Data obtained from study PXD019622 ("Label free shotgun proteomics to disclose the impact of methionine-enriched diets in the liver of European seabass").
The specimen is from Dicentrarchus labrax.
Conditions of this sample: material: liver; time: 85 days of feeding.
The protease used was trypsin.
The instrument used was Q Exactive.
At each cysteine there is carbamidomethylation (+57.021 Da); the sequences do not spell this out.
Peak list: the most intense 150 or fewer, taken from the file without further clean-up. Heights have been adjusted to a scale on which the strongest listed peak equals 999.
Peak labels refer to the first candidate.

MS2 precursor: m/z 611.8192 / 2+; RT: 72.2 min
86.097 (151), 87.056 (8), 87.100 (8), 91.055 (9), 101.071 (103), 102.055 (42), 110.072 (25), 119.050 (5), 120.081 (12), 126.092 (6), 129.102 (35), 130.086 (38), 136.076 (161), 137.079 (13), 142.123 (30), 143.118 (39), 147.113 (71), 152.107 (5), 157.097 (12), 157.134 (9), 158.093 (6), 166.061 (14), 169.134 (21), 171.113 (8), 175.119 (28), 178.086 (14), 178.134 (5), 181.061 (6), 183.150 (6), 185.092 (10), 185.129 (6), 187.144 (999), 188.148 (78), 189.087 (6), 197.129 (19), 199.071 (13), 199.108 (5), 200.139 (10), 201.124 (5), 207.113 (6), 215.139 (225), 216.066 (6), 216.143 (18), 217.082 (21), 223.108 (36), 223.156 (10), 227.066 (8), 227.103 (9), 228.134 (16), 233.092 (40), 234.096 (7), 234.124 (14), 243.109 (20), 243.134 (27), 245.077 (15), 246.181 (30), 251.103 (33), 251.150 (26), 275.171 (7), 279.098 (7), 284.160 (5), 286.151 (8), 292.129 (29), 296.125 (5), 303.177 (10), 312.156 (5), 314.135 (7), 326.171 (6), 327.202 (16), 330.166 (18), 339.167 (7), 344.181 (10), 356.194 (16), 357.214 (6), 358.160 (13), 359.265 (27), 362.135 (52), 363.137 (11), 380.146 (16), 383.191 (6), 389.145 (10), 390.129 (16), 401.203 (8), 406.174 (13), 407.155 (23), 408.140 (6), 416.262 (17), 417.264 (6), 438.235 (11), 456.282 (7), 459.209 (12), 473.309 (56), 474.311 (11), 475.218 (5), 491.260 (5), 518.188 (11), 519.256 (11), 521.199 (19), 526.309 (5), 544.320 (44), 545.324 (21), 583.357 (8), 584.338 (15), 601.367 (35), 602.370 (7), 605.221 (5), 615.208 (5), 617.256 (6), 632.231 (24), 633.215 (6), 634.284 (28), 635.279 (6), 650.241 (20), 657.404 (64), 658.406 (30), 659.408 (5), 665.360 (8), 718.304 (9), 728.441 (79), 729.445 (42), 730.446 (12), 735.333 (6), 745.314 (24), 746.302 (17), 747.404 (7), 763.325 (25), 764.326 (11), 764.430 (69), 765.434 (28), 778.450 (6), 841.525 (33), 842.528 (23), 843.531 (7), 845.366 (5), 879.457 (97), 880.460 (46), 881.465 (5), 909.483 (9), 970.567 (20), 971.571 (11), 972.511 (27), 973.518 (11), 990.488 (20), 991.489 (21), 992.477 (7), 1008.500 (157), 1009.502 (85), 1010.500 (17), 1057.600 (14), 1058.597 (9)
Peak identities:
* 187.144 = a2
* 215.139 = b2
* 136.076 = imm(Y)
* 1008.500 = y8
* 86.097 = imm(L/I)
* 101.071 = imm(Q)
* 879.457 = y7
* 1009.502 = y8 isotope
* 188.148 = a2 isotope
* 147.113 = y1
* 764.430 = y6
* 473.309 = y4
* 880.460 = y7 isotope
* 102.055 = imm(E)
* 130.086 = y1-NH3
* 601.367 = y5
* 129.102 = y1-H2O
* 246.181 = y2
* 292.129 = int YQ
* 765.434 = y6 isotope
* 359.265 = y3
* 243.134 = int LE
* 407.155 = int DYQ
* 217.082 = int ED-CO
* 991.489 = y8-H2O isotope
* 990.488 = y8-H2O
* 243.109 = int QN
* 521.199 = int DYQN
* 197.129 = b2-H2O
* 216.143 = b2 isotope
* 1010.500 = y8 2nd isotope
* 356.194 = int QNL
* 390.129 = int EDY-H2O
* 228.134 = int NL
* 327.202 = int NLV
* 245.077 = int ED
* 584.338 = y5-NH3
* 137.079 = imm(Y) isotope
* 406.174 = int YQN
* 358.160 = int LED
* 459.209 = b4
* 474.311 = y4 isotope
* 519.256 = int YQNL
* 200.139 = int NL-CO
* 344.181 = b3
* 227.066 = int ED-H2O
* 87.100 = imm(L/I) isotope
* 87.056 = imm(N)
* 279.098 = int DY
* 456.282 = y4-NH3
* 747.404 = y6-NH3
* 602.370 = y5 isotope
* 326.171 = b3-H2O
* 408.140 = int EDY
* 881.465 = y7 2nd isotope
Peptide matches:
#1 TLEDYQNLVK (confidence 99%)
Modifications: none
Formula: C54H87N13O19
Theoretical neutral mass: 1221.6241 Da
Precursor mass error: -0.2 ppm
Matched intensity: 68%
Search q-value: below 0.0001
Apparently also in the isolation window: YSELAIQLQR/2 at m/z 610.84, with y1 175.119, b2 251.103, y2 303.177, b3 380.146, y3 416.262, y4 544.320, y5 657.404, y6 728.441, y7 841.525, y8 970.567, y9 1057.600